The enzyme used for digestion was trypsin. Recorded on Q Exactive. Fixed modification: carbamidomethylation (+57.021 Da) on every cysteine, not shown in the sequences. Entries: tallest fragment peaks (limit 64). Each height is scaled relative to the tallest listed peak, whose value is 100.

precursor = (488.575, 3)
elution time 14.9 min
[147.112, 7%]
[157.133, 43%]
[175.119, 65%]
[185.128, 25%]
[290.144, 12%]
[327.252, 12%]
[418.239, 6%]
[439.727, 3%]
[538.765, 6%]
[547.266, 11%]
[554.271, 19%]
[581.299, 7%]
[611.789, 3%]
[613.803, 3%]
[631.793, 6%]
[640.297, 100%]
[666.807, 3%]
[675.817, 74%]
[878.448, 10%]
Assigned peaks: 175.119 [y1 +R]; 290.144 [y2 +D]; 418.239 [y3 +K]; 581.299 [y4 +Y]; 547.266 [y9²⁺]; 611.789 [y10²⁺ +E]; 675.817 [y12²⁺ +AG]; 185.128 [b2 +LA]; 640.297 [b7]; 631.793 [y11-NH3²⁺]; 666.807 [y12-H2O²⁺]; 157.133 [a2]
Interpretation: LAGEDGPDKYKDR
Confidence: 0.99
Modified residues: none | Molecular formula: C62H98N18O23 | Theoretical neutral mass: 1462.7052 Da | Backbone bonds with an ion: 9 of 12 | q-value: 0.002 | Measured neutral mass: 1462.703 Da